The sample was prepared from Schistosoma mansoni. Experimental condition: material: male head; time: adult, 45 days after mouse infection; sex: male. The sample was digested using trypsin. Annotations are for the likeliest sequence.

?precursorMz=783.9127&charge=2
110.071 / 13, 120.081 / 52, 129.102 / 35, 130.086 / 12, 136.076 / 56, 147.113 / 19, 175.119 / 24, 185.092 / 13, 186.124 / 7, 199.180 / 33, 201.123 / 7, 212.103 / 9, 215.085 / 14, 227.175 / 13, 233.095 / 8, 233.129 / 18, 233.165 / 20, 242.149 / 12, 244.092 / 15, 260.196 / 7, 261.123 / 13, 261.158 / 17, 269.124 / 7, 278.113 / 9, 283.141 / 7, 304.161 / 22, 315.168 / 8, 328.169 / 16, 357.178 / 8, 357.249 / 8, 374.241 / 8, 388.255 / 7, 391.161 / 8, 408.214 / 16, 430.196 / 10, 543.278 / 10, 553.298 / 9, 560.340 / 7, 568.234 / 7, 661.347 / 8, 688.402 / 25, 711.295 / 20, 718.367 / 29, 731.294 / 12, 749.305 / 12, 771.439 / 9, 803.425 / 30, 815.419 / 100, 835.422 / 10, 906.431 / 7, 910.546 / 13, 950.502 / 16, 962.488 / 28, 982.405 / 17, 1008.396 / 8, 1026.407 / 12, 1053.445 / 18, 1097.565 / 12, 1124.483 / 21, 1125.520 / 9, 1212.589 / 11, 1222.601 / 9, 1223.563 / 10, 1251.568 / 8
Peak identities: 147.11 y1 +K; 260.20 y2 +L; 388.26 y4 +GA; 560.34 y6 +TA; 688.40 y7 +Q; 261.16 b2 +FL; 129.10 y1-H2O; 130.09 y1-NH3; 771.44 y8-CH4SO; 233.17 a2; 120.08 F immonium
Proposed peptide: FLQETLM(+15.99)QTAGALK
Estimated confidence: very strong, 99%
Modifications: oxidation on M7 | Molecular formula: C69H115N17O22S | Monoisotopic mass: 1565.8123 Da | Precursor error: -0.9 ppm | Cleavages seen: 6 of 13 | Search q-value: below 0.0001 | Protein match: Mitochondrial proton/calcium exchanger protein (A0A5K4F3M2) | Protein positions: 239-252